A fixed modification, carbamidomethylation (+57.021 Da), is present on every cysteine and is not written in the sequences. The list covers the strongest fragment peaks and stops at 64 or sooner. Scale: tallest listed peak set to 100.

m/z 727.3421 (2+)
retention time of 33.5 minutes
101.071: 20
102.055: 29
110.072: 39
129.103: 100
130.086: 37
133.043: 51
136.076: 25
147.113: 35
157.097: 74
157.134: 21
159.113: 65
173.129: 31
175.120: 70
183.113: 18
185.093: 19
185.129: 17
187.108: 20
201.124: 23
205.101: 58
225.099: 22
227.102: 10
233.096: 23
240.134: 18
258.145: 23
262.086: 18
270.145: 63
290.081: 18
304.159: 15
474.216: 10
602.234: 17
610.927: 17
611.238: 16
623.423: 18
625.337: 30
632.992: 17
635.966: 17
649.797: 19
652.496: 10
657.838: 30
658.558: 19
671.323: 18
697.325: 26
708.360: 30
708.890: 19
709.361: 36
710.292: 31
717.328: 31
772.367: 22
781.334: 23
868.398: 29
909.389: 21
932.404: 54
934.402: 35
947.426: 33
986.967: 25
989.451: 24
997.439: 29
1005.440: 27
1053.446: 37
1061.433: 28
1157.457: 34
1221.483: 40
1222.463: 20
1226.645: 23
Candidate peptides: {"ISSLGSQAM(+15.99)QMER": "likely", "ISSLGSQAMQM(+15.99)ER": "long shot"}
The peaks do not settle the modification site.
Precursor neutral mass: 1452.670 Da
Peak annotations, taking the likeliest candidate: 175.120 y1, 304.159 y2, 710.292 y5, 781.334 y6, 909.389 y7, 1053.446 y9, 201.124 b2, 989.451 y9-64, 183.113 b2-18, 270.145 b3-18, 173.129 a2, 101.071 imm. Q, 102.055 imm. E

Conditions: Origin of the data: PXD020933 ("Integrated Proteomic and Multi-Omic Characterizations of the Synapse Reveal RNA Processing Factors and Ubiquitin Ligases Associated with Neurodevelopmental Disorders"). Species in the dataset: Homo sapiens and Mus musculus. Digestion: trypsin. Mass spectrometer: Q Exactive. Fragmentation method: HCD.